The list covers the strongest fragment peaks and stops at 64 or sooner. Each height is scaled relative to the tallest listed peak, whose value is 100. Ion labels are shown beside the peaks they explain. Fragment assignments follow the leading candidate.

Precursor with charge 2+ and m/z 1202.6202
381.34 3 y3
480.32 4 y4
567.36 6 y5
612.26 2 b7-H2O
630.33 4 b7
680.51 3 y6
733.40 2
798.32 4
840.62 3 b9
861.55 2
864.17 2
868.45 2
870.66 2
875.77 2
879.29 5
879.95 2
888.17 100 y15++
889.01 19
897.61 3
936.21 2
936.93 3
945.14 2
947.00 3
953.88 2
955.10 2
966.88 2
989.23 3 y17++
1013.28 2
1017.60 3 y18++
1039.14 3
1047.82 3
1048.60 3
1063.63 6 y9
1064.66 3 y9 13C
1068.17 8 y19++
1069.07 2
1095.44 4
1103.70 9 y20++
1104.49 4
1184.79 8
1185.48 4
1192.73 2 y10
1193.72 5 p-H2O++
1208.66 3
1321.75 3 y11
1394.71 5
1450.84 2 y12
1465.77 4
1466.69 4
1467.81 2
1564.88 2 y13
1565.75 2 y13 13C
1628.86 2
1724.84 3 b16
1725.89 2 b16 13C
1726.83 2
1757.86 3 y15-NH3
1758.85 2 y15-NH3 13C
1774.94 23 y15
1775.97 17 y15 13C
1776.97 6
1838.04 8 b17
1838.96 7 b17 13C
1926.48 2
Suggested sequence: VVATGSDPLNEEERNLLSVAYK
ID confidence: 0.99
PTMs: none
Error: -1.0 ppm
Share of listed intensity explained: 66%
Backbone bonds with an ion: 14 of 21
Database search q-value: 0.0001

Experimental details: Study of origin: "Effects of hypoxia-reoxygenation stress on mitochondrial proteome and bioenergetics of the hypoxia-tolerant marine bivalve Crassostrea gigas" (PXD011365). Derived from Magallana gigas. Conditions of this sample: material: gill mitochondria; extract: phosphoprotein-enriched mitochondrial proteins. The peptides result from digestion with trypsin. Low-resolution MS/MS; allow 0.5 m/z on fragment masses.